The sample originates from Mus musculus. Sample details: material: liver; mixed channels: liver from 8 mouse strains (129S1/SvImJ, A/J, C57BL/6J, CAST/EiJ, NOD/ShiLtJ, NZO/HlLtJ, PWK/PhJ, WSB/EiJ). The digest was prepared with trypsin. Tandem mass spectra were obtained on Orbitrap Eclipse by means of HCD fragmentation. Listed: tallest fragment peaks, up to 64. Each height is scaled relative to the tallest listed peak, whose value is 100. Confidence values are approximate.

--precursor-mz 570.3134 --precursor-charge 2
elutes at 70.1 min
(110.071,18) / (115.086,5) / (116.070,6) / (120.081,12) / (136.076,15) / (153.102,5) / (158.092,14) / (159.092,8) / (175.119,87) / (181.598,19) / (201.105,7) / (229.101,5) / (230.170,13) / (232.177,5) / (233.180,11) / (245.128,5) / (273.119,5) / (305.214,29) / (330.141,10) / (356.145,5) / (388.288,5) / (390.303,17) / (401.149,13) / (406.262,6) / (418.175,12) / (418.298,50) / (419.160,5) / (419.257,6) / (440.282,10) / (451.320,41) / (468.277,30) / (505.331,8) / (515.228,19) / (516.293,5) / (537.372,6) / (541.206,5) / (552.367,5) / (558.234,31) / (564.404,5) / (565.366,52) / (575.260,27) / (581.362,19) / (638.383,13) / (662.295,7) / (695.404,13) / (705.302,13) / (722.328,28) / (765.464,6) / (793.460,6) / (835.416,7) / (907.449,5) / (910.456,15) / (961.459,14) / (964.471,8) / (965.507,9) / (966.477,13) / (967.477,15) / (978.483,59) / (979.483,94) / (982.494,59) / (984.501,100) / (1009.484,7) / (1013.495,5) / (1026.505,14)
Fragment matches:
imm. F: 120.081
y1-NH3: 158.092
y1: 175.119
y2-NH3: 273.119
cleaved tag: 305.214
y3-NH3: 330.141
a1: 390.303
int(PMGD): 401.149
b1: 418.298
a2: 537.372
y5-NH3: 558.234
b2: 565.366
y5: 575.260
y6-NH3: 705.302
y6: 722.328
a4: 765.464
b4: 793.460
b6: 965.507
Suggested sequence: [+304.2071]-IFPMGDR (prob. 98%)
Theoretical neutral mass: 1138.6130 Da
Error: -0.6 ppm
Intensity explained: 36%
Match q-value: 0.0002
Species: Mus musculus